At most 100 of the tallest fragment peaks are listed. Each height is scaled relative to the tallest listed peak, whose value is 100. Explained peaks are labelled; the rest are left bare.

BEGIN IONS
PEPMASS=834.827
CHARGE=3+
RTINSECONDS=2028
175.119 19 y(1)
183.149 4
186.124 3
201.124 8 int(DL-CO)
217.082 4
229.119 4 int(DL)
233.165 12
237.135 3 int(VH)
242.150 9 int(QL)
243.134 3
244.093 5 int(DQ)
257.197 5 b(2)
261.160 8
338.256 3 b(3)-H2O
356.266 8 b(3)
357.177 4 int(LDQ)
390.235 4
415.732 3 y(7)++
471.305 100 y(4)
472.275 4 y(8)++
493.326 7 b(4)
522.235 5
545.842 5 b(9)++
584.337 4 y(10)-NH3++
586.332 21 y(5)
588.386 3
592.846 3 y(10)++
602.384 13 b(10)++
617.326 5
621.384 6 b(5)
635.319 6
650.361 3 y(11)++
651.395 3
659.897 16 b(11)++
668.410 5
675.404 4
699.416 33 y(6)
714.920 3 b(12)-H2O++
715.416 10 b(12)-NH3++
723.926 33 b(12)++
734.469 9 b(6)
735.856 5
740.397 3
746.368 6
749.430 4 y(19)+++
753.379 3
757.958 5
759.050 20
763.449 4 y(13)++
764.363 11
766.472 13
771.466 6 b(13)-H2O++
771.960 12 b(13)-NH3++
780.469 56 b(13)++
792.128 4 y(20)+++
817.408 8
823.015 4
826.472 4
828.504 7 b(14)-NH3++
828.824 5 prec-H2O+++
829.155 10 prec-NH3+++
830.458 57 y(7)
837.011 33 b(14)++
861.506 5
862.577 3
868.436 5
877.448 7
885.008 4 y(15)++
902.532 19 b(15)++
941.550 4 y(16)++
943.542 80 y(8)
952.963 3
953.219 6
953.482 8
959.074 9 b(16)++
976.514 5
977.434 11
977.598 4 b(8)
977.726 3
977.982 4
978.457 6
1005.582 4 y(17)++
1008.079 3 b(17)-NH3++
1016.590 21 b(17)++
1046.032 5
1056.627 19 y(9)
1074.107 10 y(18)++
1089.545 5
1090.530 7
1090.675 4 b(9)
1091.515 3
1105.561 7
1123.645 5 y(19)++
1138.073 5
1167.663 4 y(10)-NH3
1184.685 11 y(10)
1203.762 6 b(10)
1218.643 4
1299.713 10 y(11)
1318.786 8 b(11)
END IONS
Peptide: KKVHQLKDLLDQILMLDPAKR (99%)
Molecular formula: C112H196N32O30S
Calculated mass: 2501.4516 Da
Cleavages seen: 17 of 20
From protein: Serine/threonine-protein kinase PRP4 homolog (PRP4K, Q13523)
Taxon: Homo sapiens
Neutral mass: 2501.459 Da
Residues whose order the peaks leave open: K7-D8, P18-K20

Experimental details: Origin (species): Homo sapiens. The sample: strain: HEK293T; material: cells; treatment: MAGED2 wild type bait; genotype: MAGED2 wild type. Cleaved with trypsin. Fragmentation technique: HCD.